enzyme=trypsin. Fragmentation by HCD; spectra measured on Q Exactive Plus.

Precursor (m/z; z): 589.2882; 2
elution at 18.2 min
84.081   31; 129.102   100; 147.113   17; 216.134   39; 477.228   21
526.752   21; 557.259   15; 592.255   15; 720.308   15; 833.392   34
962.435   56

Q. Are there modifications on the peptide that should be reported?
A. No.

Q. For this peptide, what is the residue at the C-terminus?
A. Lysine [K].

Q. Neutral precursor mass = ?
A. Computed: 1176.562 Da. Method: (m/z − 1.00728) × 2.

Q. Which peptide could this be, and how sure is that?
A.
1. SKELQDSQDK - 99%

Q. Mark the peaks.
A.
m/z 129.10: y1-H2O
m/z 962.44: y8
m/z 216.13: b2
m/z 833.39: y7
m/z 84.08: immonium K-NH3
m/z 477.23: y4
m/z 147.11: y1
m/z 592.26: y5
m/z 720.31: y6

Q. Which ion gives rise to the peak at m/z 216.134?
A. That's b2 at m/z 216.134, in other words the first 2 residues (SK), charge 1+.

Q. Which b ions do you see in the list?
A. b2.

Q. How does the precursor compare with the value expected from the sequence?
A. Calculation gives m/z 589.2884, hence an error of -0.3 ppm.